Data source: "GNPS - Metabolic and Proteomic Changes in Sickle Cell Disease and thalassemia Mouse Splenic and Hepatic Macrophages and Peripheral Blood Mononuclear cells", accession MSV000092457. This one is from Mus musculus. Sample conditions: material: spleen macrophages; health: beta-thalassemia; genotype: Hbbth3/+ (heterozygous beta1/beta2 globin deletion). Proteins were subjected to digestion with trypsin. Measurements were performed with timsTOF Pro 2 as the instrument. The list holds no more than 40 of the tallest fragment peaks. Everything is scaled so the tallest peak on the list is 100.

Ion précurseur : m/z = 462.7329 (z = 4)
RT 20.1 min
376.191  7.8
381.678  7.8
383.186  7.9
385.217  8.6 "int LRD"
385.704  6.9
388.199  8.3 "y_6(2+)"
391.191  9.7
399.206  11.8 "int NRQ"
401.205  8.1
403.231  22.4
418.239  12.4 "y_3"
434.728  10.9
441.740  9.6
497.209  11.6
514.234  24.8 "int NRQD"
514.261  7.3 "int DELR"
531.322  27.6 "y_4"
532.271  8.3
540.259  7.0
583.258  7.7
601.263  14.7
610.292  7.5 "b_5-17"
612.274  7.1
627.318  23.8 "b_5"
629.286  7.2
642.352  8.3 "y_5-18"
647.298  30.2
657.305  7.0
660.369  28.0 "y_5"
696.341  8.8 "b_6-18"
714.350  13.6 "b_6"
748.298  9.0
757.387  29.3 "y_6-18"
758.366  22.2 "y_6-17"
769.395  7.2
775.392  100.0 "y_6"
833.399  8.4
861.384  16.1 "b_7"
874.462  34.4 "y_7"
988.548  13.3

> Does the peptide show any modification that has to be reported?
Yes, specifically oxidation on M7.

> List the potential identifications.
LNRQDSM(+15.99)LVDELRDK, firm

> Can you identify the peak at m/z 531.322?
What appears at m/z 531.322 is y_4, namely the last 4 residues (LRDK), charge 1+.

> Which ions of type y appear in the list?
y3, y4, y5, y6 and y7.

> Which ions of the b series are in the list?
b5, b6 and b7.